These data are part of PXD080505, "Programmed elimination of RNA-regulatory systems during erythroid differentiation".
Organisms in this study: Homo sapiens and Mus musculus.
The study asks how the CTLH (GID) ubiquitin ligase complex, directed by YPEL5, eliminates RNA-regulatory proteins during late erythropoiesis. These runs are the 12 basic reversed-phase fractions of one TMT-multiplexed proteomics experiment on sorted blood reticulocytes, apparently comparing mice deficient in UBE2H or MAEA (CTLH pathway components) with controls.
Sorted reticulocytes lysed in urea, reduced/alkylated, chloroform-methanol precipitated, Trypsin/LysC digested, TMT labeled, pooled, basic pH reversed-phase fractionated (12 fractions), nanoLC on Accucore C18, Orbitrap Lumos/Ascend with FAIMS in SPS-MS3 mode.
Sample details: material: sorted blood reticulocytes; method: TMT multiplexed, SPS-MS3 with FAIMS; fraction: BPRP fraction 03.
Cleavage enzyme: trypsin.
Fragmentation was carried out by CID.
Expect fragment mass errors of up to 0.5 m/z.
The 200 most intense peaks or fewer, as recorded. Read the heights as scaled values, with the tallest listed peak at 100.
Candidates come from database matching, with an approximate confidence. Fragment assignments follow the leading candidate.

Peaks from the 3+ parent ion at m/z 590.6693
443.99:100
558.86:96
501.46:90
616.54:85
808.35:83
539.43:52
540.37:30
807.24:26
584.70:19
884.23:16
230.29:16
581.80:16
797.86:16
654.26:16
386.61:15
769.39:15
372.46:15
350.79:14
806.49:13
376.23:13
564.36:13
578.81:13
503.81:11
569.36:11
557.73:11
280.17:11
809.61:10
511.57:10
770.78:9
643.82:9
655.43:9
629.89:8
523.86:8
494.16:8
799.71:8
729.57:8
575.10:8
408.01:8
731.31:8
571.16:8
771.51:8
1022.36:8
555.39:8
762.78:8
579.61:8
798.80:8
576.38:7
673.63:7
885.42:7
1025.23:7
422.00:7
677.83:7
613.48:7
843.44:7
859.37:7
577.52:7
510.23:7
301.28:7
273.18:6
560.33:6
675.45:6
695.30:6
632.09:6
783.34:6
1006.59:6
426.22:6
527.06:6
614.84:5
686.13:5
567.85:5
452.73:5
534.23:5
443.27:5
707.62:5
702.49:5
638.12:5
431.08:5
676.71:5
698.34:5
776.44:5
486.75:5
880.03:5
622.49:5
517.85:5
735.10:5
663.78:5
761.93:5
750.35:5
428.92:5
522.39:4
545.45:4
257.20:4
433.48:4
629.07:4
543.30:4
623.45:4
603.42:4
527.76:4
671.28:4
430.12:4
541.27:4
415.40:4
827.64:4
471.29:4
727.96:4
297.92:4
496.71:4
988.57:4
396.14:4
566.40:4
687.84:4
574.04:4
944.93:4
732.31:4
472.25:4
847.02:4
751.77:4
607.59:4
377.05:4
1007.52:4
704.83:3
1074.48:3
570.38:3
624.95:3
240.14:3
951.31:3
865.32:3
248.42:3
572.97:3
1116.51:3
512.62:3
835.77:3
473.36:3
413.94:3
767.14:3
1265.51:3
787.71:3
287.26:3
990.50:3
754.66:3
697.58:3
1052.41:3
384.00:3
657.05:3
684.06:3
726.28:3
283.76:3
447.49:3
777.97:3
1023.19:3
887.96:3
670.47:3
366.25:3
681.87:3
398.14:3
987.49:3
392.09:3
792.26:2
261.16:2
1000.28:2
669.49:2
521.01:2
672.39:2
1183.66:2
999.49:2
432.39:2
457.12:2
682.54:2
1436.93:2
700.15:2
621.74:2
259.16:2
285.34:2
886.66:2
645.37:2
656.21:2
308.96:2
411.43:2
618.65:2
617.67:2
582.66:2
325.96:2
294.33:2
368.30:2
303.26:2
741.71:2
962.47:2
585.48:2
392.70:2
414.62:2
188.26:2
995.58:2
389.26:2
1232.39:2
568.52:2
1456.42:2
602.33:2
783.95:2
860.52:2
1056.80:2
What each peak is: 376.23 y1 +K(+229.16); 539.43 y2 +Y; 654.26 y3 +D; 769.39 y4 +D; 884.23 y5 +D; 999.49 y6 +D; 350.79 b2^2 +(+229.16)-K(+229.16)L; 771.51 b3 +A; 386.61 b3^2; 443.99 b4^2 +D; 501.46 b5^2 +D; 1116.51 b6 +D; 558.86 b6^2; 616.54 b7^2 +D; 584.70 precursor-18^3; 377.05 y1+i; 655.43 y3+i; 885.42 y5+i
Best candidate: (+229.16)-K(+229.16)LADDDDYK(+229.16)
Estimated confidence: 0.98
Mods: a TMT 6/10/11-plex tag on the N-terminus, a TMT 6/10/11-plex tag on K1 and a TMT 6/10/11-plex tag on K9
Monoisotopic mass: 1768.9816 Da
Error: +2.5 ppm
Bonds covered: 7 of 8
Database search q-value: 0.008
Protein: Spectrin alpha chain, erythrocytic 1 (Spta1, P08032)
Residues: 601-609